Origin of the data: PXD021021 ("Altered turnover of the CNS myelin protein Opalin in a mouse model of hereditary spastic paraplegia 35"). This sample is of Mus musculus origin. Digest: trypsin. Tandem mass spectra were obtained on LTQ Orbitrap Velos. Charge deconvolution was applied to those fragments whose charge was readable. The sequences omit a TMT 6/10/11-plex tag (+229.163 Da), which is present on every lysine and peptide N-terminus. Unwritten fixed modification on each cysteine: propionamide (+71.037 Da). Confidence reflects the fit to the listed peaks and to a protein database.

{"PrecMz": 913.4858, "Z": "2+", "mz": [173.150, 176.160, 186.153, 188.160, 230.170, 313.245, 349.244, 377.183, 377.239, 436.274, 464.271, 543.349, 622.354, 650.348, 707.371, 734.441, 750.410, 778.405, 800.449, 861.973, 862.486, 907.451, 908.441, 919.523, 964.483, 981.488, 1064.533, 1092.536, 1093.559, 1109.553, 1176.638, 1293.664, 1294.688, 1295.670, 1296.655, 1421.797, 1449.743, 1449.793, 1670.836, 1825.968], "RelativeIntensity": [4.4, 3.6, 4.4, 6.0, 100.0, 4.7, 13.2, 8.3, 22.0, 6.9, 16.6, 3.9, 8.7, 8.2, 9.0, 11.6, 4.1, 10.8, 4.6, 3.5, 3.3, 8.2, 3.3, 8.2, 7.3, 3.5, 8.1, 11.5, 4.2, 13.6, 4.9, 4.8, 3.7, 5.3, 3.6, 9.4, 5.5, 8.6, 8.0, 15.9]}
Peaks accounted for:
- tag ion, 230.170
- b1, 377.239
- b2, 464.271
- p, 1825.968
- a1, 349.244
- y5, 734.441
- b8, 1092.536
- b5, 778.405
- a9, 1421.797
- b4, 707.371
- a3, 622.354
- b9, 1449.793
- y4, 377.183
- b6, 907.451
- y7, 919.523
- b3, 650.348
- a8, 1064.533
- b7, 964.483
- a2, 436.274
- y12, 1449.743
- y10, 1176.638
- a5, 750.410
- int(GQK), 543.349
- y6, 862.486
Potential peptides:
- FSWGAEGQKPGFG (confidence 99%)
Modified residues: only the fixed ones
Formula: C80[13C]8H126N18[15N]2O22
Calculated monoisotopic mass: 1824.9565 Da
Mass error: +0.3 ppm
Intensity explained: 79%
Bonds covered: 9 of 12
Neutral mass: 1824.957 Da
Peptide ends: one end was not made by the enzyme